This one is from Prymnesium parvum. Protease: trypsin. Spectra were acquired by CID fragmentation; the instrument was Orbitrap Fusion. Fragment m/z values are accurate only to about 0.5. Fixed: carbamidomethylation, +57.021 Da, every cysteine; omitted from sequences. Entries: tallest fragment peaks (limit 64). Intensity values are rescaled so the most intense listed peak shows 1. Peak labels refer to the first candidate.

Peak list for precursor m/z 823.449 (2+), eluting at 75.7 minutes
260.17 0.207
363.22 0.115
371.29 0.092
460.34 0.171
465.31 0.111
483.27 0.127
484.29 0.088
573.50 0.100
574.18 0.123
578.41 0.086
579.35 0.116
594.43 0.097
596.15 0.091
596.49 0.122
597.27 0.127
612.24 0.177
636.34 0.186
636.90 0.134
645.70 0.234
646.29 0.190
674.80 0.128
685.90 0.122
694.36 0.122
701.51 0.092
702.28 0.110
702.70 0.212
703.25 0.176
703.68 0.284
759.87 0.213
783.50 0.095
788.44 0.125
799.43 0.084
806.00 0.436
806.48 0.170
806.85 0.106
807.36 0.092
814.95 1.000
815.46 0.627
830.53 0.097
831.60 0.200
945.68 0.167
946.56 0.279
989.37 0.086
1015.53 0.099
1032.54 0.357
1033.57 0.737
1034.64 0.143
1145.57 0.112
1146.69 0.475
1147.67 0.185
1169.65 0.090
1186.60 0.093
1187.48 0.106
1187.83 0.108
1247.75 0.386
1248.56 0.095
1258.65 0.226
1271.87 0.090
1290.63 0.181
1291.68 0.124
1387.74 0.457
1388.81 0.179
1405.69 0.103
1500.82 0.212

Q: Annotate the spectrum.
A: 260.17 y_2 | 460.34 y_4 | 830.53 y_7 | 1032.54 y_9 | 1145.57 y_10 | 1186.60 b_12 | 371.29 y_3-H2O | 1015.53 y_9-NH3 | 1387.74 y_13-NH3 | 1500.82 y_14-NH3 | 483.27 b_6-H2O | 1169.65 b_12-NH3 | 573.50 y_5 or y_10^2+ | 701.51 y_6 or b_8 | 945.68 y_8 or b_10 | 1388.81 y_13-NH3 M+1

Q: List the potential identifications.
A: AGLGTTLSDEKLAELK [very strong, 99%]

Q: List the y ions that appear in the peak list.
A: y2, y4, y7, y9 and y10.

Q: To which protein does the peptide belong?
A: fructose-bisphosphate aldolase (AB1Y20_017193, A0AB34IAX9), residues 6 to 21.